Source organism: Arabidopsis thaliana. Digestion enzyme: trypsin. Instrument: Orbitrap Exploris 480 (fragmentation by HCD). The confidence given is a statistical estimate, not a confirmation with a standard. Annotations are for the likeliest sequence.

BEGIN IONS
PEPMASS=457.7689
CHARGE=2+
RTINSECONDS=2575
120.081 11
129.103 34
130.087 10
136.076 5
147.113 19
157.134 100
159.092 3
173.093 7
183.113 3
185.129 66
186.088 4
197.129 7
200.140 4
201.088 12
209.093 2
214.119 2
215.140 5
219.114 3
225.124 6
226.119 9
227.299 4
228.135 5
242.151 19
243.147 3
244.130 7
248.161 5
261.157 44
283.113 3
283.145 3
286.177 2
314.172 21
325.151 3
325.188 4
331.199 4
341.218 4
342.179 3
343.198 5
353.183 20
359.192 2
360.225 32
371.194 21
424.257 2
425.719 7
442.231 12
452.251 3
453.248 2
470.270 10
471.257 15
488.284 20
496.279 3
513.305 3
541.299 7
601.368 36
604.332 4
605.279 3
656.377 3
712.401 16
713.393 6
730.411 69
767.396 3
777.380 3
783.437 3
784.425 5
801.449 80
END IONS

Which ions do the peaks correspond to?
147.113 -> y1, 261.157 -> y2, 360.225 -> y3, 488.284 -> y4, 601.368 -> y5, 730.411 -> y6, 801.449 -> y7, 185.129 -> b2, 314.172 -> b3, 129.103 -> y1-H2O, 130.087 -> y1-NH3, 243.147 -> y2-H2O, 244.130 -> y2-NH3, 343.198 -> y3-NH3, 470.270 -> y4-H2O, 471.257 -> y4-NH3, 712.401 -> y6-H2O, 783.437 -> y7-H2O, 784.425 -> y7-NH3, 157.134 -> a2, 286.177 -> a3, 173.093 -> internal-AE-CO, 200.140 -> internal-QV-CO, 201.088 -> internal-AE, 214.119 -> internal-VN, 228.135 -> internal-QV, 242.151 -> internal-LQ, 341.218 -> internal-LQV, 342.179 -> internal-QVN, 353.183 -> internal-ELQ-H2O, 371.194 -> internal-ELQ, 442.231 -> internal-AELQ

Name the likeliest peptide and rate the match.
{"LAELQVNK": "99%"}